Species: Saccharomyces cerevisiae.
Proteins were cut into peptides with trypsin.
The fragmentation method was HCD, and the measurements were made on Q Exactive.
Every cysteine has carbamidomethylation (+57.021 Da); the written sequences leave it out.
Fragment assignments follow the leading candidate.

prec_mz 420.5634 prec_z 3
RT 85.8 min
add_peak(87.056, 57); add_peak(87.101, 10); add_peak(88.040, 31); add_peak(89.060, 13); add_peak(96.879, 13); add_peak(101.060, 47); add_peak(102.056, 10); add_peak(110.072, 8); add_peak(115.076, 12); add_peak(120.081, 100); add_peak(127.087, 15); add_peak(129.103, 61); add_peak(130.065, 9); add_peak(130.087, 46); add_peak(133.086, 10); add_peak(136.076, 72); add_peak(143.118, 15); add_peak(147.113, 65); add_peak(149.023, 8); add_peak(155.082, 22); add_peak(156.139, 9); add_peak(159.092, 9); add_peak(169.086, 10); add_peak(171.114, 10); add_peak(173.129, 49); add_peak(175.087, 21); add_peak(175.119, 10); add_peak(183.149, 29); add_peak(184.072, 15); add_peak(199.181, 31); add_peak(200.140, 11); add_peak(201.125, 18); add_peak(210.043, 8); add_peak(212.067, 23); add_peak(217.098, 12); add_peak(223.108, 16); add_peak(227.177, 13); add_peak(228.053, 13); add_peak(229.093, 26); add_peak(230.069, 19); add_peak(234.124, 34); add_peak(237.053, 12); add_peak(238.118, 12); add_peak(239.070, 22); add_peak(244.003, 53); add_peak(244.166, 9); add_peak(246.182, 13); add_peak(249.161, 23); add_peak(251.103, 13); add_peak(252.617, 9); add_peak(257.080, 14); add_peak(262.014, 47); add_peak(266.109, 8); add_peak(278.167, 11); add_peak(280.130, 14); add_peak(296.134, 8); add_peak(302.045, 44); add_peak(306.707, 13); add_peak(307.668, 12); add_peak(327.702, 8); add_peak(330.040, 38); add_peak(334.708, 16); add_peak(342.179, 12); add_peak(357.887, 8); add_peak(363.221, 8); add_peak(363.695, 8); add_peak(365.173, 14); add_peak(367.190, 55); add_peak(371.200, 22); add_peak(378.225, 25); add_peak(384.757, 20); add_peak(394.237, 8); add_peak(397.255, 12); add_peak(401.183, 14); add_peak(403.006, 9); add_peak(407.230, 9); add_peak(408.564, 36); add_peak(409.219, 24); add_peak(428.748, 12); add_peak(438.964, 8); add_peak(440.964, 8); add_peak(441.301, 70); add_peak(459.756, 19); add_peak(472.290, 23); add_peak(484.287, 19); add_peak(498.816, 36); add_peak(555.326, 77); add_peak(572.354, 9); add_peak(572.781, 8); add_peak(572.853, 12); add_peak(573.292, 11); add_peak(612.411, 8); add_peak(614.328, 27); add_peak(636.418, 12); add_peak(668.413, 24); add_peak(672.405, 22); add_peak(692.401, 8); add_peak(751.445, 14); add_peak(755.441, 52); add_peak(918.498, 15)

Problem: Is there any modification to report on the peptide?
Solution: Nope.

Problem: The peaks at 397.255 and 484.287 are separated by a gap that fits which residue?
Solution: The match is serine (S): gap 87.032, residue mass 87.032.

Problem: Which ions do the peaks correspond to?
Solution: a1 (87.06) | imm(H) (110.07) | y1-H2O (129.10) | y1-NH3 (130.09) | imm(Y) (136.08) | y1 (147.11) | b2-NH3 (212.07) | b2 (229.09) | y5++ (278.17) | int ASH (296.13) | y6++ (334.71) | b3 (342.18) | y7++ (378.23) | y3 (397.26) | int LASH (409.22) | y8++ (459.76) | y4 (484.29) | y5 (555.33) | y6 (668.41) | y7 (755.44) | y8 (918.50)

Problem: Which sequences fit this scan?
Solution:
1. NNLYSLASHLK | confident

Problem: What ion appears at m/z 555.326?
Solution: That peak, m/z 555.326, is y5: the last 5 residues (ASHLK), charge 1+.

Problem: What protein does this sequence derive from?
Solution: Poly(A) RNA polymerase protein 2 (PAP2, P53632), residues 252 to 262.